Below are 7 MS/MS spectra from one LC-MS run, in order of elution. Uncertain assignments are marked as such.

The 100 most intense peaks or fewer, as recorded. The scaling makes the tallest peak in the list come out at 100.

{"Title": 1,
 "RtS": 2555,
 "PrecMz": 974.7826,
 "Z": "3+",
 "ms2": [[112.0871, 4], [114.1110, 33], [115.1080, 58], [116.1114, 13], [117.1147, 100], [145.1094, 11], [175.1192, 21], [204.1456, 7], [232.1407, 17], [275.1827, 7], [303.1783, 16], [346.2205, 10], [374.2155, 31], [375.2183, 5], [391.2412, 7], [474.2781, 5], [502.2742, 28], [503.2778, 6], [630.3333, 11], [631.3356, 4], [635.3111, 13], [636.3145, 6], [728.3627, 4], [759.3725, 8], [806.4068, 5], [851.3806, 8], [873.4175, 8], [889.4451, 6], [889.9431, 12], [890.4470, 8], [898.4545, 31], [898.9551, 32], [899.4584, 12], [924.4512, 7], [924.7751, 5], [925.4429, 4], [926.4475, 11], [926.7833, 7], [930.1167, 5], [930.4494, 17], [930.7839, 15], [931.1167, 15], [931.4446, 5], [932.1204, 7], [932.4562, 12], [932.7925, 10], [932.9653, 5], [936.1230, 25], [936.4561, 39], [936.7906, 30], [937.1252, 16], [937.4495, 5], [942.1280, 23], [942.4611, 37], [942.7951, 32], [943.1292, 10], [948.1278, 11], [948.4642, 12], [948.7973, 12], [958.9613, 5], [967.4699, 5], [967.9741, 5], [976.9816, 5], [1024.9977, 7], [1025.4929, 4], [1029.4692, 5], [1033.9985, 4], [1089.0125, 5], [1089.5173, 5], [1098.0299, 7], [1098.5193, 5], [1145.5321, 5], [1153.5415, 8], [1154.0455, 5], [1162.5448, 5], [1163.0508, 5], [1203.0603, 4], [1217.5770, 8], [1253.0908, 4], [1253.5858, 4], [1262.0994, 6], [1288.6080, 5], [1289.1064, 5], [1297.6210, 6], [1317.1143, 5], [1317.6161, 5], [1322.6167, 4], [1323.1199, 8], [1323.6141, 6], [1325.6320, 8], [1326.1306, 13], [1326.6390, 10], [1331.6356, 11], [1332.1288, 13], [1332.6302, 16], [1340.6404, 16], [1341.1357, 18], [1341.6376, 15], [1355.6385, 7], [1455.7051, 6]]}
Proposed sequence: (itraq4)-SAAQQENSS(ph)PSRGSSTK(itraq4)SESGGTSAR (confidence 0.95)
Interpreted peaks: 175.1192 is y_1, 635.3111 is y_7, 851.3806 is y_9, 1455.7051 is y_14, 728.3627 is y_14^2+, 806.4068 is y_15^2+, 898.4545 is y_17^2+, 232.1407 is b_1, 303.1783 is b_2, 374.2155 is b_3, 502.2742 is b_4, 630.3333 is b_5, 759.3725 is b_6, 873.4175 is b_7, 889.4451 is y_17-18^2+, 889.9431 is y_17-17^2+, 1098.0299 is y_21-98^2+, 1029.4692 is b_9-98, 1325.6320 is b_25-98^2+, 204.1456 is a_1, 275.1827 is a_2, 346.2205 is a_3, 474.2781 is a_4, 942.1280 is parent-98^3+, 112.0871 is imm. R-17, 145.1094 is whole tag, 114.1110 is tag reporter, 115.1080 is tag reporter, 116.1114 is tag reporter, 117.1147 is tag reporter, 375.2183 is b_3 13C, 503.2778 is b_4 13C, 631.3356 is b_5 13C, 636.3145 is y_7 13C, 890.4470 is y_17-17^2+ 13C, 898.9551 is y_17^2+ 13C, 899.4584 is y_17^2+ 13C2, 942.4611 is parent-98^3+ 13C, 942.7951 is parent-98^3+ 13C2, 943.1292 is parent-98^3+ 13C3, 1326.1306 is b_25-98^2+ 13C, 1326.6390 is b_25-98^2+ 13C2

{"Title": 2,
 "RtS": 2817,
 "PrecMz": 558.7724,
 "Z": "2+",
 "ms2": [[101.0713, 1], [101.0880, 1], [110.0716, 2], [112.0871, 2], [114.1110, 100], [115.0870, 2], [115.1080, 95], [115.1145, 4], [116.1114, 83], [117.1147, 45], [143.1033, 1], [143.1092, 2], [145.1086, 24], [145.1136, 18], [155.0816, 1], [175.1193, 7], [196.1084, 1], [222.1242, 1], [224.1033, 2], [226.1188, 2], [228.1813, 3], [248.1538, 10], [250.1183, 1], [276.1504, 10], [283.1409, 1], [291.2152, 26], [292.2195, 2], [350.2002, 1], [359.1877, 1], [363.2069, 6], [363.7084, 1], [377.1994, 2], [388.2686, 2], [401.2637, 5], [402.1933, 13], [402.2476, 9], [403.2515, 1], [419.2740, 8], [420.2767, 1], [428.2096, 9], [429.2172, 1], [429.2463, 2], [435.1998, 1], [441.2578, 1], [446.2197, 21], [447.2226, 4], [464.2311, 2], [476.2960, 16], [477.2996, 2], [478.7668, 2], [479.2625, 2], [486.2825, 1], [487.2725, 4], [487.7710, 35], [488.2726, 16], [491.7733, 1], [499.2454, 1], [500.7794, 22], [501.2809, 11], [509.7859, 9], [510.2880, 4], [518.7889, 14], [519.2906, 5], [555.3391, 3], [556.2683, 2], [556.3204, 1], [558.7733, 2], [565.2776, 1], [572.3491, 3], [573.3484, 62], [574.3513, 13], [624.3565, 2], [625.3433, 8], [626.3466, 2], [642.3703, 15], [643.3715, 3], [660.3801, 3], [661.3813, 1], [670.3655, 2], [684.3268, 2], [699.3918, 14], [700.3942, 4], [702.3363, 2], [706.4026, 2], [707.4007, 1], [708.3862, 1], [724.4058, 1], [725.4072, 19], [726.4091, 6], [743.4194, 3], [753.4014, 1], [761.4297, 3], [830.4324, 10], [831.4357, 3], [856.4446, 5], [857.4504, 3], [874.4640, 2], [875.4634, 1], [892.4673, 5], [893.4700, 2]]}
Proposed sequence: (itraq4)-MTS(ph)PGQK(itraq4) (confidence 0.90); (itraq4)-MT(ph)SPGQK(itraq4) (confidence 0.10)
Too few site-determining ions to place the modification firmly.
Interpreted peaks (first sequence): 291.2152 is y_1, 419.2740 is y_2, 476.2960 is y_3, 573.3484 is y_4, 276.1504 is b_1, 377.1994 is b_2, 401.2637 is y_2-18, 402.2476 is y_2-17, 555.3391 is y_4-18, 556.3204 is y_4-17, 642.3703 is y_5-98, 743.4194 is y_6-98, 359.1877 is b_2-18, 446.2197 is b_3-98, 248.1538 is a_1, 509.7859 is parent-98^2+, 558.7733 is parent^2+, 155.0816 is int(PG), 283.1409 is int(PGQ), 101.0713 is imm. Q, 145.1086 is whole tag, 114.1110 is tag reporter, 115.1080 is tag reporter, 115.1145 is tag reporter, 116.1114 is tag reporter, 117.1147 is tag reporter, 292.2195 is y_1 13C, 403.2515 is y_2-17 13C, 420.2767 is y_2 13C, 447.2226 is b_3-98 13C, 477.2996 is y_3 13C, 510.2880 is parent-98^2+ 13C, 574.3513 is y_4 13C, 643.3715 is y_5-98 13C

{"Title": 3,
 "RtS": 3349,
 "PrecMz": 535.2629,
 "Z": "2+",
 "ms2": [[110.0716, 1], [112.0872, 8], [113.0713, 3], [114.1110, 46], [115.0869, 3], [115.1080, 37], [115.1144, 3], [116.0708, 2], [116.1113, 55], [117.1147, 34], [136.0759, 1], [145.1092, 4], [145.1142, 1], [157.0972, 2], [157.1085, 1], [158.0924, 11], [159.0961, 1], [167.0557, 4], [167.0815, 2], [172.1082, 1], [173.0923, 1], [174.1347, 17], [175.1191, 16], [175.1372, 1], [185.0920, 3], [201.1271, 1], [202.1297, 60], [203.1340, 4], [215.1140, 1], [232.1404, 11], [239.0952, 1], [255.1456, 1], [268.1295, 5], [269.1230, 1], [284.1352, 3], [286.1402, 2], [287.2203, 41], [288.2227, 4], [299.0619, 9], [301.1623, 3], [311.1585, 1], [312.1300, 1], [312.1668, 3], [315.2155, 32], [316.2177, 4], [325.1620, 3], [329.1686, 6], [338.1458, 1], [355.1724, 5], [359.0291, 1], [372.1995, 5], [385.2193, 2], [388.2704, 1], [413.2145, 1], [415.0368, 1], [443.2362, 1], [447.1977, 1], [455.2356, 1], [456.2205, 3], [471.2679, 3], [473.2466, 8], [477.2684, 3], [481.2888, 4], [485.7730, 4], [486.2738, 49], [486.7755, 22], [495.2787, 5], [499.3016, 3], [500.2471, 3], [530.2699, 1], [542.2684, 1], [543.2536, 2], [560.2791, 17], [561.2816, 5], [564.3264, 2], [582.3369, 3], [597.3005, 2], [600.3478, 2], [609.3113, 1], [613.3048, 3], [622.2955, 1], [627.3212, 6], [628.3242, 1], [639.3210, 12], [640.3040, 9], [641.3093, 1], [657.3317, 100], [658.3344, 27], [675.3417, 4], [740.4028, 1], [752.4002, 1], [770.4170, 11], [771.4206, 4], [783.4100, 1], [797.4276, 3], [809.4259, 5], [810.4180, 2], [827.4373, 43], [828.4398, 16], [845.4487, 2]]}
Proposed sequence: (itraq4)-GLPSTAS(ph)GR (confidence 0.99)
Interpreted peaks: 175.1191 is y_1, 232.1404 is y_2, 202.1297 is b_1, 315.2155 is b_2, 499.3016 is b_4, 600.3478 is b_5, 157.1085 is y_1-18, 158.0924 is y_1-17, 215.1140 is y_2-17, 301.1623 is y_3-98, 372.1995 is y_4-98, 473.2466 is y_5-98, 560.2791 is y_6-98, 657.3317 is y_7-98, 329.1686 is y_7-98^2+, 770.4170 is y_8-98, 481.2888 is b_4-18, 582.3369 is b_5-18, 740.4028 is b_7-98, 797.4276 is b_8-98, 174.1347 is a_1, 287.2203 is a_2, 486.2738 is parent-98^2+, 157.0972 is int(PS-28), 167.0815 is int(PS-18), 173.0923 is int(TA), 185.0920 is int(PS), 268.1295 is int(PST-18), 286.1402 is int(PST), 112.0872 is imm. R-17, 145.1092 is whole tag, 114.1110 is tag reporter, 115.1080 is tag reporter, 115.1144 is tag reporter, 116.1113 is tag reporter, 117.1147 is tag reporter, 159.0961 is y_1-17 13C, 175.1372 is a_1 13C, 203.1340 is b_1 13C, 288.2227 is a_2 13C, 316.2177 is b_2 13C, 486.7755 is parent-98^2+ 13C, 561.2816 is y_6-98 13C, 658.3344 is y_7-98 13C, 771.4206 is y_8-98 13C

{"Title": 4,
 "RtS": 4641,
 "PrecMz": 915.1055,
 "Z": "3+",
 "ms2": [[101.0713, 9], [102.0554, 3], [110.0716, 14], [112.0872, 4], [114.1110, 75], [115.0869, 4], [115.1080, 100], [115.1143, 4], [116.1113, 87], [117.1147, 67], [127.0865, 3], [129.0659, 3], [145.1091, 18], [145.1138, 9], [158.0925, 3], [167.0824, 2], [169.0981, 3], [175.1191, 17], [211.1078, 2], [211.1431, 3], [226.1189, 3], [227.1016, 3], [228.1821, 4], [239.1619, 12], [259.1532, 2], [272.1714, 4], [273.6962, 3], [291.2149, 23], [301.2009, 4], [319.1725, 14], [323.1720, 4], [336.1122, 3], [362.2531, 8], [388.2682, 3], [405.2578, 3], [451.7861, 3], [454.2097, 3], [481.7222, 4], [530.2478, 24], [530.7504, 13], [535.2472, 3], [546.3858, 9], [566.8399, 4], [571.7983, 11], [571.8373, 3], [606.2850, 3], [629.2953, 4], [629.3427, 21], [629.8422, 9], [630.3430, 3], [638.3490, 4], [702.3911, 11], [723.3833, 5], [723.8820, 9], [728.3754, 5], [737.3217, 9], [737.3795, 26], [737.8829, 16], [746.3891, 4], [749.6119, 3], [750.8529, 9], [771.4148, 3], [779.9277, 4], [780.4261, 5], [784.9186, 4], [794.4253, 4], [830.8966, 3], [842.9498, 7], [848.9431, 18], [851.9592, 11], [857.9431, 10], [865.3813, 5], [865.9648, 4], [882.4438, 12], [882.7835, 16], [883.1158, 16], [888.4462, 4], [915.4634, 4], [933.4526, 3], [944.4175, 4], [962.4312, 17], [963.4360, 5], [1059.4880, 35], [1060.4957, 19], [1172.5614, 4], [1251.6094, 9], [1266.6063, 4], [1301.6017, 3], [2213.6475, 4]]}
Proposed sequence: (itraq4)-GGLK(itraq4)GS(ph)RSEDSELPPQMASEGSR (confidence 0.45); (itraq4)-GGLK(itraq4)GSRS(ph)EDSELPPQMASEGSR (confidence 0.30); (itraq4)-GGLK(itraq4)GSRSEDS(ph)ELPPQMASEGSR (confidence 0.25)
Too few site-determining ions to place the modification firmly.
Interpreted peaks (first sequence): 175.1191 is y_1, 319.1725 is y_3, 535.2472 is y_5, 606.2850 is y_6, 737.3217 is y_7, 865.3813 is y_8, 962.4312 is y_9, 481.7222 is y_9^2+, 1059.4880 is y_10, 530.2478 is y_10^2+, 1172.5614 is y_11, 1301.6017 is y_12, 259.1532 is b_2, 158.0925 is y_1-17, 944.4175 is y_9-18, 629.3427 is b_10-98^2+, 737.3795 is b_12-98^2+, 882.4438 is parent-98^3+, 323.1720 is int(PPQ), 454.2097 is int(PPQM), 101.0713 is imm. Q, 102.0554 is imm. E, 112.0872 is imm. R-17, 145.1091 is whole tag, 114.1110 is tag reporter, 115.1080 is tag reporter, 115.1143 is tag reporter, 116.1113 is tag reporter, 117.1147 is tag reporter, 530.7504 is y_10^2+ 13C, 629.8422 is b_10-98^2+ 13C, 630.3430 is b_10-98^2+ 13C2, 737.8829 is b_12-98^2+ 13C, 882.7835 is parent-98^3+ 13C, 883.1158 is parent-98^3+ 13C2, 963.4360 is y_9 13C, 1060.4957 is y_10 13C

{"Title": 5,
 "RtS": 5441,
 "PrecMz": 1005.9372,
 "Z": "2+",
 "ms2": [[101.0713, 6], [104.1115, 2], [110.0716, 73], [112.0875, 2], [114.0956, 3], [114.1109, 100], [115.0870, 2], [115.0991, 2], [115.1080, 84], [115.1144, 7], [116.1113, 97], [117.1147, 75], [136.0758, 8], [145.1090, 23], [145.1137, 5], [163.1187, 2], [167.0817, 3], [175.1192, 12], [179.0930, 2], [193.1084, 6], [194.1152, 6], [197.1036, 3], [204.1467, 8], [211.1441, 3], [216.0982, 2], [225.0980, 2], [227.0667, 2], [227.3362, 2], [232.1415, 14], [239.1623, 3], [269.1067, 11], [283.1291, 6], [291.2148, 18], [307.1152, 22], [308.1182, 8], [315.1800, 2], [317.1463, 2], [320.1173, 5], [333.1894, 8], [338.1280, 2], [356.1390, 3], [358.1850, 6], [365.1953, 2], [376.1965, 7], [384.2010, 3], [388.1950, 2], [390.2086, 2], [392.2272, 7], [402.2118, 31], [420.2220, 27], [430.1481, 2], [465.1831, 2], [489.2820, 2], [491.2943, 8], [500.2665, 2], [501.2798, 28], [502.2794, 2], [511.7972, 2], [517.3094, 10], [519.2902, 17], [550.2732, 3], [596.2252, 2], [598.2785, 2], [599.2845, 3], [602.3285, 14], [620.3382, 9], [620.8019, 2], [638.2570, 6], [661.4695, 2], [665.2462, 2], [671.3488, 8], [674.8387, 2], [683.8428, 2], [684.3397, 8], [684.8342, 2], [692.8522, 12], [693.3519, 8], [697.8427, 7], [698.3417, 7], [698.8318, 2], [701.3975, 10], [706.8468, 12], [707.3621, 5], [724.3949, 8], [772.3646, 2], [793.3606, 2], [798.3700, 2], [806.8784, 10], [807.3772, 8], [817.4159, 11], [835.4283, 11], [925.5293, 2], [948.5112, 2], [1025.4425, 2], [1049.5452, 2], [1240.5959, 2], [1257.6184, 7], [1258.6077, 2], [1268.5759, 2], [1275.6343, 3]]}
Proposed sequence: (itraq4)-STSVTSQIS(ph)NGSHMSYT (confidence 0.65); (itraq4)-STSVTSQISNGS(ph)HMSYT (confidence 0.35)
Too few site-determining ions to place the modification firmly.
Interpreted peaks (first sequence): 283.1291 is y_2, 638.2570 is y_5, 232.1415 is b_1, 333.1894 is b_2, 420.2220 is b_3, 519.2902 is b_4, 620.3382 is b_5, 835.4283 is b_7, 948.5112 is b_8, 315.1800 is b_2-18, 402.2118 is b_3-18, 501.2798 is b_4-18, 602.3285 is b_5-18, 817.4159 is b_7-18, 1268.5759 is b_11-18, 1275.6343 is b_12-98, 706.8468 is b_13-98^2+, 772.3646 is b_14-98^2+, 204.1467 is a_1, 392.2272 is a_3, 491.2943 is a_4, 197.1036 is int(SH-28), 216.0982 is int(SQ), 225.0980 is int(SH), 269.1067 is int(HM), 317.1463 is int(TSQ), 338.1280 is int(SHM-18), 356.1390 is int(SHM), 101.0713 is imm. Q, 110.0716 is imm. H, 136.0758 is imm. Y, 145.1090 is whole tag, 114.1109 is tag reporter, 115.1080 is tag reporter, 115.1144 is tag reporter, 116.1113 is tag reporter, 117.1147 is tag reporter, 502.2794 is b_4-18 13C

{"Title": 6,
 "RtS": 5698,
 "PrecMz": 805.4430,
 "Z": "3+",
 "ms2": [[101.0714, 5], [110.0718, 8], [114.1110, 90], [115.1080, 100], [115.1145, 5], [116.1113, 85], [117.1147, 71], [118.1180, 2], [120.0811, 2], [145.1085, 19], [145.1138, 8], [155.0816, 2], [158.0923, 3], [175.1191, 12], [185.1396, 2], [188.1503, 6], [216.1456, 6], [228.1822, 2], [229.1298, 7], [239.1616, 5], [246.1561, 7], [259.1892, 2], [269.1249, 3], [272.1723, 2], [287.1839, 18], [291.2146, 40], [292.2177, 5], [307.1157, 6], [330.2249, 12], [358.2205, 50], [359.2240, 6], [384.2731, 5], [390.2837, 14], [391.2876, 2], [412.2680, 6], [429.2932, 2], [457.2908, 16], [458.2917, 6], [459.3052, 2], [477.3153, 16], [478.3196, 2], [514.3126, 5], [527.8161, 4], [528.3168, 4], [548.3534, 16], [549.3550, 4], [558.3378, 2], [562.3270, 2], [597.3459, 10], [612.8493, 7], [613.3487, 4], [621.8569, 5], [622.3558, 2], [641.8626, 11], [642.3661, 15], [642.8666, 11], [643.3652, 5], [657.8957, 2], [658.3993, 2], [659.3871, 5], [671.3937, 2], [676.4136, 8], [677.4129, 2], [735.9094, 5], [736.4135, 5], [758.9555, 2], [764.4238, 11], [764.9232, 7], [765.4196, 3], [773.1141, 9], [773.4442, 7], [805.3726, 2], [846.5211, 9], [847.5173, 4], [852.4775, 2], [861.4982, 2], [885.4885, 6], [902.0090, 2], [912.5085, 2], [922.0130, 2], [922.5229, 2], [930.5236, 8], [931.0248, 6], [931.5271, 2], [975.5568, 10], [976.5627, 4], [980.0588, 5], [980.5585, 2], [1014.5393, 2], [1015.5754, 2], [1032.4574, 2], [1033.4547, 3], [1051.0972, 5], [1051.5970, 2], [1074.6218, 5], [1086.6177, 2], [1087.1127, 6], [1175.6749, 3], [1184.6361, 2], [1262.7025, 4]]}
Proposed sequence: (itraq4)-AAAVGT(ph)ANK(itraq4)STVEGIQASVK(itraq4) (confidence 0.98)
Interpreted peaks: 291.2146 is y_1, 390.2837 is y_2, 477.3153 is y_3, 239.1616 is y_3^2+, 548.3534 is y_4, 676.4136 is y_5, 846.5211 is y_7, 975.5568 is y_8, 1074.6218 is y_9, 1175.6749 is y_10, 1262.7025 is y_11, 216.1456 is b_1, 287.1839 is b_2, 358.2205 is b_3, 457.2908 is b_4, 514.3126 is b_5, 459.3052 is y_3-18, 659.3871 is y_5-17, 758.9555 is y_12-18^2+, 902.0090 is y_15-98^2+, 930.5236 is y_16-98^2+, 980.0588 is y_17-98^2+, 1015.5754 is y_18-98^2+, 1051.0972 is y_19-98^2+, 597.3459 is b_6-98, 527.8161 is b_9-98^2+, 621.8569 is b_11-98^2+, 671.3937 is b_12-98^2+, 735.9094 is b_13-98^2+, 764.4238 is b_14-98^2+, 188.1503 is a_1, 259.1892 is a_2, 330.2249 is a_3, 429.2932 is a_4, 101.0714 is imm. Q, 145.1085 is whole tag, 114.1110 is tag reporter, 115.1080 is tag reporter, 115.1145 is tag reporter, 116.1113 is tag reporter, 117.1147 is tag reporter, 118.1180 is tag reporter 13C, 292.2177 is y_1 13C, 359.2240 is b_3 13C, 391.2876 is y_2 13C, 458.2917 is b_4 13C, 478.3196 is y_3 13C, 528.3168 is b_9-98^2+ 13C, 549.3550 is y_4 13C, 622.3558 is b_11-98^2+ 13C, 677.4129 is y_5 13C, 736.4135 is b_13-98^2+ 13C, 764.9232 is b_14-98^2+ 13C, 765.4196 is b_14-98^2+ 13C2, 847.5173 is y_7 13C, 931.0248 is y_16-98^2+ 13C, 931.5271 is y_16-98^2+ 13C2, 976.5627 is y_8 13C, 980.5585 is y_17-98^2+ 13C, 1051.5970 is y_19-98^2+ 13C

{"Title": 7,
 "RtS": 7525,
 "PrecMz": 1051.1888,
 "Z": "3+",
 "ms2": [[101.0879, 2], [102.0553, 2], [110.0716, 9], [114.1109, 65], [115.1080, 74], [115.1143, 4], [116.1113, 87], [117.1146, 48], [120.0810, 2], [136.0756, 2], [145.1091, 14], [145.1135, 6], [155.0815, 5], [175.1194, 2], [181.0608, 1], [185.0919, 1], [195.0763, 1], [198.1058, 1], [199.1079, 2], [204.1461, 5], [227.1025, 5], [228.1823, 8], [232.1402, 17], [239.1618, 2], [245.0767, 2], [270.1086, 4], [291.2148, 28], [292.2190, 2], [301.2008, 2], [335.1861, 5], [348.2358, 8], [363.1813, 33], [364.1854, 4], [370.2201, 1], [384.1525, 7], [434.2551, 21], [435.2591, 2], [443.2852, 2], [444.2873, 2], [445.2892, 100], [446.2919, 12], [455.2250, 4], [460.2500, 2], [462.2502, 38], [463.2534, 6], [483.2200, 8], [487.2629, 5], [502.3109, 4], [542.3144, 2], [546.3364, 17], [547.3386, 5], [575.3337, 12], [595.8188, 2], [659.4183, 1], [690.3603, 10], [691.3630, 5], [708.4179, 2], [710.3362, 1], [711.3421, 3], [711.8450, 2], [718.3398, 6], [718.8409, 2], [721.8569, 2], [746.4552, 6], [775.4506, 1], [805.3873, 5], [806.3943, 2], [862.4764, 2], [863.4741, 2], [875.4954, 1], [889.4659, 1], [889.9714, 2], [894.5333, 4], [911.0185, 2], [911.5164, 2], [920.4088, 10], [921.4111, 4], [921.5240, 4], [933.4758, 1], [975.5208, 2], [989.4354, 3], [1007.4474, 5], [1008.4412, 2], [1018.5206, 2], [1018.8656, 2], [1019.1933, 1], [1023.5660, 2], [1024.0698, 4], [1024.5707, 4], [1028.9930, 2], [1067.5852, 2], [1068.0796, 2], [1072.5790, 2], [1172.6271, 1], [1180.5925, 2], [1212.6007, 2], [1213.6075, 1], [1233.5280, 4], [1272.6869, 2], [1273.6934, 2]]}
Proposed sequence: (itraq4)-SMVLDDDSPEIYK(itraq4)TVS(ph)QESLTPGK(itraq4) (confidence 0.85); (itraq4)-SMVLDDDSPEIYK(itraq4)T(ph)VSQESLTPGK(itraq4) (confidence 0.10)
Too few site-determining ions to place the modification firmly.
Interpreted peaks (first sequence): 291.2148 is y_1, 348.2358 is y_2, 445.2892 is y_3, 546.3364 is y_4, 659.4183 is y_5, 746.4552 is y_6, 875.4954 is y_7, 232.1402 is b_1, 363.1813 is b_2, 462.2502 is b_3, 575.3337 is b_4, 690.3603 is b_5, 805.3873 is b_6, 920.4088 is b_7, 1007.4474 is b_8, 1072.5790 is y_9-98, 1272.6869 is y_11-98, 911.0185 is y_14-98^2+, 1024.0698 is y_16-98^2+, 1067.5852 is y_17-98^2+, 989.4354 is b_8-18, 204.1461 is a_1, 335.1861 is a_2, 434.2551 is a_3, 547.3386 is a_4, 1018.5206 is parent-98^3+, 155.0815 is int(PG), 185.0919 is int(SP), 199.1079 is int(TP), 227.1025 is int(PE), 775.4506 is int(PEIYK(itraq4)), 102.0553 is imm. E, 136.0756 is imm. Y, 145.1091 is whole tag, 114.1109 is tag reporter, 115.1080 is tag reporter, 115.1143 is tag reporter, 116.1113 is tag reporter, 117.1146 is tag reporter, 292.2190 is y_1 13C, 364.1854 is b_2 13C, 435.2591 is a_3 13C, 446.2919 is y_3 13C, 463.2534 is b_3 13C, 691.3630 is b_5 13C, 806.3943 is b_6 13C, 911.5164 is y_14-98^2+ 13C, 921.4111 is b_7 13C, 1024.5707 is y_16-98^2+ 13C, 1068.0796 is y_17-98^2+ 13C, 1273.6934 is y_11-98 13C

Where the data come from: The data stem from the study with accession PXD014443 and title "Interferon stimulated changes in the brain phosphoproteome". Organism(s): Mus musculus. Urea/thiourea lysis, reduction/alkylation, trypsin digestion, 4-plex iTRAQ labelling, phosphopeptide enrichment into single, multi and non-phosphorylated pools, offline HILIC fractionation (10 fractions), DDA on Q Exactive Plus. Sample conditions: material: primary astrocytes; extract: singly phosphorylated peptides; fraction: 2. Proteolysis was carried out with trypsin.